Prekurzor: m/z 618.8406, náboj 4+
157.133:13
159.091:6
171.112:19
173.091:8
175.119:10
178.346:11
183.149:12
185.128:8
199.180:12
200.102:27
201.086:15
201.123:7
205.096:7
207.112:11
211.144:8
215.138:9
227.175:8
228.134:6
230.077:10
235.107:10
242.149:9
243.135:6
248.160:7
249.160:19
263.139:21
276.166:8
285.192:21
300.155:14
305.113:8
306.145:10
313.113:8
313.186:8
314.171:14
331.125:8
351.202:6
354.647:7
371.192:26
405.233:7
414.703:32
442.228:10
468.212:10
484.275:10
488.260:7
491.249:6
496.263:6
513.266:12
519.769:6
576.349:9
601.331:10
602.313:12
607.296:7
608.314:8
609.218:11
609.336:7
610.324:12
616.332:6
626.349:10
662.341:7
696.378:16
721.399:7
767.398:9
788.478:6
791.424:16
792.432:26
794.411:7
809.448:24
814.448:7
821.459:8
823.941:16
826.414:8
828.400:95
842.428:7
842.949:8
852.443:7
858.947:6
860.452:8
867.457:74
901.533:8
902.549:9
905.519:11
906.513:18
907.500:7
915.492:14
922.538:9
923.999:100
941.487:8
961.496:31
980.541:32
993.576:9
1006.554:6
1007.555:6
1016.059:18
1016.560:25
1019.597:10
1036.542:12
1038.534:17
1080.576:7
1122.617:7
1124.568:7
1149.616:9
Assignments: 924.00 is y17(2+) | 828.40 is y7 | 867.46 is y16(2+) | 980.54 is y18(2+) | 414.70 is y7(2+) | 200.10 is b3 | 371.19 is internal AGLE | 1016.56 is y19(2+) iso1 | 285.19 is a4 | 171.11 is internal GL | 1016.06 is y19(2+) | 1038.53 is y9 | 823.94 is y15(2+) | 201.09 is internal EA | 314.17 is internal LEA | 300.16 is internal GLE | 915.49 is y17-17(2+) | 157.13 is internal AI-28 | 199.18 is internal II-28 | 183.15 is internal PL-28 | 513.27 is b6 | 626.35 is b7 | 442.23 is b5 | 242.15 is internal AGL | 215.14 is internal LE-28 | 767.40 is y14(2+) | 211.14 is internal PL | 185.13 is internal AI | 313.19 is b4 | 227.18 is internal II | 173.09 is internal EA-28 | 941.49 is y8 | 205.10 is internal GF | 488.26 is y4 | 1080.58 is y20(2+) | 201.12 is internal IS | 351.20 is y3 | 1007.56 is y19-17(2+) | 616.33 is y17(3+) | 858.95 is y16-17(2+) | 519.77 is y9(2+) | 243.14 is internal LE
Proposed peptide: AAGLEAIISIRPGNAPLPENHGFK
How sure: confident, 99%
Modified residues: none; Monoisotopic mass: 2471.3285 Da; Error: +1.9 ppm; Share of listed intensity explained: 56%; Bond coverage: 13 of 23; Precursor neutral mass: 2471.333 Da

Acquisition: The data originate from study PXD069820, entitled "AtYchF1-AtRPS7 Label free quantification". Organism(s): Arabidopsis thaliana. Conditions of this sample: material: whole seedlings; time: 11 days old. The protein sample was treated with trypsin for digestion. Mass spectrometer: Orbitrap Fusion Lumos. Fragmentation method: HCD.